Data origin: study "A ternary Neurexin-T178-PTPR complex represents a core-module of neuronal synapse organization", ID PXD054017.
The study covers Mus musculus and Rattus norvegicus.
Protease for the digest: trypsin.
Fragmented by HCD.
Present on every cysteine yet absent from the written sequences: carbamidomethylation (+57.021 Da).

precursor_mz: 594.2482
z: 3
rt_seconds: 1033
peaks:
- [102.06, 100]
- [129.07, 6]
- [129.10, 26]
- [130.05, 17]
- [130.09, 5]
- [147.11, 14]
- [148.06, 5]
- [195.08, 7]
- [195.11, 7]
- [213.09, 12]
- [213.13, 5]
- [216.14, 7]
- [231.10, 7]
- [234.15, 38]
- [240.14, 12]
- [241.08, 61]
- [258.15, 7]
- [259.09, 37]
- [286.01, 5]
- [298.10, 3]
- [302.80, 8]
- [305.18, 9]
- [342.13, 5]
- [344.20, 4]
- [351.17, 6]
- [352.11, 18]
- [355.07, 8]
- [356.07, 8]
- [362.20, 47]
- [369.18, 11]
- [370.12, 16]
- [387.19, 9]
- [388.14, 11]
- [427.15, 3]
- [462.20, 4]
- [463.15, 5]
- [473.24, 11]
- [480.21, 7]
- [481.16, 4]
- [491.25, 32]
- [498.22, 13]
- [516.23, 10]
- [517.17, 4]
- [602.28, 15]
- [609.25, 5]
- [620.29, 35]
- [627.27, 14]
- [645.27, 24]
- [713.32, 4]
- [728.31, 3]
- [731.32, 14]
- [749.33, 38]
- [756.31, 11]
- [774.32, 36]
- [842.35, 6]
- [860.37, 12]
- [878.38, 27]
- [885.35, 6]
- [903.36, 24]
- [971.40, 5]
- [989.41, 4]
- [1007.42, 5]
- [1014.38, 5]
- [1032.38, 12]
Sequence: KEEEEEEEEEEGASK
Confidence: 95%
Alternative assignments: EKEEEEEEEEEGASK, 5%
Modifications: none | Calculated monoisotopic mass: 1779.7170 Da | Intensity explained: 80% | Backbone bonds with an ion: 13 of 14 | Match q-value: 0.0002 | Organism: Rattus norvegicus
Peak annotations (first sequence): [(102.06, "imm E"), (129.07, "int. GA"), (129.10, "y1-H2O"), (130.09, "y1-NH3"), (147.11, "y1"), (216.14, "y2-H2O"), (231.10, "int. EE-CO"), (234.15, "y2"), (240.14, "b2-H2O"), (241.08, "int. EE-H2O"), (258.15, "b2"), (259.09, "int. EE"), (305.18, "y3"), (362.20, "y4"), (369.18, "b3-H2O"), (370.12, "int. EEE-H2O"), (387.19, "b3"), (388.14, "int. EEE"), (473.24, "y5-H2O"), (491.25, "y5"), (498.22, "b4-H2O"), (516.23, "b4"), (602.28, "y6-H2O"), (620.29, "y6"), (627.27, "b5-H2O"), (645.27, "b5"), (731.32, "y7-H2O"), (749.33, "y7"), (756.31, "b6-H2O"), (774.32, "b6"), (860.37, "y8-H2O"), (878.38, "y8"), (885.35, "b7-H2O"), (903.36, "b7"), (989.41, "y9-H2O"), (1007.42, "y9")]